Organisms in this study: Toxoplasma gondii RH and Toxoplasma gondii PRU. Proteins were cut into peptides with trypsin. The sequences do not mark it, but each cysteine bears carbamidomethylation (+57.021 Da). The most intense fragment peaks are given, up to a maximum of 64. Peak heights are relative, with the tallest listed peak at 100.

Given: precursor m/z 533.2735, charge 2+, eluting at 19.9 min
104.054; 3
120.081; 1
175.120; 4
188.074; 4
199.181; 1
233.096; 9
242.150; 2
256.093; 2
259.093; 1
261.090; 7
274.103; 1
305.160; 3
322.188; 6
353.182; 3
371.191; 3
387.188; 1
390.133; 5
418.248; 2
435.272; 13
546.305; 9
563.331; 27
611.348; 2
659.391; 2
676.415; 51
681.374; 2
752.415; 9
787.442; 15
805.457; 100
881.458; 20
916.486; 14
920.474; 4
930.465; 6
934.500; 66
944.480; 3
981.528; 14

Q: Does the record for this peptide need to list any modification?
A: No, there is none to report.

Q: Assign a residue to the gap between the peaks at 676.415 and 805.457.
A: The distance between the peaks is 129.042, which fits the residue mass of glutamate (E), 129.043.

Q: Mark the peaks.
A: 175.120 y1+ +R, 322.188 y2+ +F, 435.272 y3+ +I, 563.331 y4+ +Q, 676.415 y5+ +L, 805.457 y6+ +E, 934.500 y7+ +E, 261.090 b2+ +ME, 390.133 b3+ +E, 305.160 y2-NH3+, 418.248 y3-NH3+, 546.305 y4-NH3+, 659.391 y5-NH3+, 787.442 y6-H2O+, 916.486 y7-H2O+, 233.096 a2+, 242.150 int(LQ), 259.093 int(EE), 353.182 int(ELQ-H2O), 371.191 int(ELQ), 104.054 immonium M, 120.081 immonium F

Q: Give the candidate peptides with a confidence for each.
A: MEELQIFR
Confidence: high
Alternatives: none

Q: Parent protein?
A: Cell division protein CDC48CY (TGVEG_273090, B9PFU8, Toxoplasma gondii), residues 48 to 55 (shared; other genes: 1).